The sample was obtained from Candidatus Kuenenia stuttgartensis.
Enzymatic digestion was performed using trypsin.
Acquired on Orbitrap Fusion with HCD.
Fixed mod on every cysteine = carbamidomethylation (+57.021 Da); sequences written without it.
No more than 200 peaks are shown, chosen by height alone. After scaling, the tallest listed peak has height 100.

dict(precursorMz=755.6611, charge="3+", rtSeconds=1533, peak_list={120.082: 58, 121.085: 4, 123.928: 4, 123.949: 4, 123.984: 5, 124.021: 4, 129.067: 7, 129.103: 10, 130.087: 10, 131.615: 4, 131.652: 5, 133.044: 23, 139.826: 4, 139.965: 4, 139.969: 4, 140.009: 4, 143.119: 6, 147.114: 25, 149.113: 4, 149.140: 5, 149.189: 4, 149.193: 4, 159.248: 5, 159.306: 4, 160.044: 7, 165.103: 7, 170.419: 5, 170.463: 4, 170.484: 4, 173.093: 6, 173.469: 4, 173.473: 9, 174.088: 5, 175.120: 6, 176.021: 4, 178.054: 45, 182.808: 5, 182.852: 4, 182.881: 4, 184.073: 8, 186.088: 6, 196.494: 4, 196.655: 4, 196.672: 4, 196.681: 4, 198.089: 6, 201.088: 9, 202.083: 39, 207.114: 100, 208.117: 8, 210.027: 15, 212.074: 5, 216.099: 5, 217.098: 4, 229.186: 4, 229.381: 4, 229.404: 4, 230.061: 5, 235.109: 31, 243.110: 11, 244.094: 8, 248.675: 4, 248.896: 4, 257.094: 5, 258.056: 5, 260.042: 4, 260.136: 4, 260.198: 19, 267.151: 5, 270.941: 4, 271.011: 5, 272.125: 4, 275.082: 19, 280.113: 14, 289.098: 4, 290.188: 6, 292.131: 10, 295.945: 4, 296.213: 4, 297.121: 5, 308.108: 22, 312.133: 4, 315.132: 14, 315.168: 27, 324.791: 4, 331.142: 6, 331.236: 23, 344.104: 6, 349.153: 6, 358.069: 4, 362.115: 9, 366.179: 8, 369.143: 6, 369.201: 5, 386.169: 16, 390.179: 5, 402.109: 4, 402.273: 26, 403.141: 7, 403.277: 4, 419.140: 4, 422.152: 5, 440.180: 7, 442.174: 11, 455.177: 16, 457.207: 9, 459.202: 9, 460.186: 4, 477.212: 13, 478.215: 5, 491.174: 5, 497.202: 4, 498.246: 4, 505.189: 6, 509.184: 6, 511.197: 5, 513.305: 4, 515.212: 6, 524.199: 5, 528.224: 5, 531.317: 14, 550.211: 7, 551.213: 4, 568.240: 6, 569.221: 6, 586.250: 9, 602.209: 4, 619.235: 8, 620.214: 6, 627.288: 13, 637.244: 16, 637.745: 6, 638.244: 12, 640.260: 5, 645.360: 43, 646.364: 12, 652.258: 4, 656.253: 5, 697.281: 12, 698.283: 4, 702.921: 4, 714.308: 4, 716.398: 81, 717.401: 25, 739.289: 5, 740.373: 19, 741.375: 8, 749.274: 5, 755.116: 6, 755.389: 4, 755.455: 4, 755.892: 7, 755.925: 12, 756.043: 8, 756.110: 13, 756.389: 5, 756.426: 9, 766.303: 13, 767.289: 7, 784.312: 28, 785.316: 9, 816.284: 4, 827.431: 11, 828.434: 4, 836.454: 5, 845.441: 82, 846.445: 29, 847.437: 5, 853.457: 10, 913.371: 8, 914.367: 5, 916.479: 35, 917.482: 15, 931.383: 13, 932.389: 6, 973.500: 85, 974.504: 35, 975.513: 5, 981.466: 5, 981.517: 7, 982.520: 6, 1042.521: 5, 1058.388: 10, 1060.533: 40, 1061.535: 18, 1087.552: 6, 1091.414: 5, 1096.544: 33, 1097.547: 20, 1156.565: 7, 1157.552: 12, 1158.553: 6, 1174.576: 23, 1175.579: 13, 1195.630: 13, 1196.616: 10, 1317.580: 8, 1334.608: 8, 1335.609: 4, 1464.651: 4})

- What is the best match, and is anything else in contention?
  SFGGQCFFCNSGAEANEAAIK [99%]

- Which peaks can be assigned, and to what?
  y1 = 147.114, y2 = 260.198, y3 = 331.236, y4 = 402.273, y5 = 531.317, y6 = 645.360, y7 = 716.398, y8 = 845.441, y9 = 916.479, y10 = 973.500, y11 = 1060.533, y12 = 1174.576, y13 = 1334.608, b2 = 235.109, b3 = 292.131, b4 = 349.153, b5 = 477.212, b6 = 637.244, b7 = 784.312, b8 = 931.383, b9 = 1091.414, y1-H2O = 129.103, y1-NH3 = 130.087, y5-H2O = 513.305, y8-H2O = 827.431, y11-H2O = 1042.521, y12-H2O = 1156.565, y12-NH3 = 1157.552, y13-NH3 = 1317.580, y14-NH3 = 1464.651, b2-H2O = 217.098, b4-H2O = 331.142, b5-H2O = 459.202, b5-NH3 = 460.186, b6-H2O = 619.235, b6-NH3 = 620.214, b7-H2O = 766.303, b7-NH3 = 767.289, b8-H2O = 913.371, a2 = 207.114, int(GA) = 129.067, int(AE-CO) = 173.093, int(NS-CO) = 174.088, int(NS-H2O) = 184.073, int(GQ) = 186.088, int(SGA-H2O) = 198.089, int(AE) = 201.088, int(NS) = 202.083, int(SGA) = 216.099, int(GGQ) = 243.110, int(NE) = 244.094, int(AEA) = 272.125, int(CN) = 275.082, int(CF-CO) = 280.113, int(QC) = 289.098, int(EAN-H2O) = 297.121, int(CF) = 308.108, int(EAN) = 315.132, int(CNS-H2O) = 344.104, int(CNS) = 362.115, int(AEAN) = 386.169, int(FGGQ) = 390.179, int(GGQC) = 403.141, int(CNSG) = 419.140, int(FCN) = 422.152, int(CFF) = 455.177, int(FCNS) = 509.184, int(FFCN) = 569.221, imm(F) = 120.082, imm(C(cam)) = 133.044, imm(F) 13C = 121.085, a2 13C = 208.117, y4 13C = 403.277, b5 13C = 478.215, b6 13C = 638.244, y6 13C = 646.364, y7 13C = 717.401, b7 13C = 785.316, y8-H2O 13C = 828.434, y8 13C = 846.445, b8-H2O 13C = 914.367, y9 13C = 917.482, b8 13C = 932.389, y10 13C = 974.504, y10 13C2 = 975.513, y11 13C = 1061.535, y12-NH3 13C = 1158.553, y12 13C = 1175.579, y13 13C = 1335.609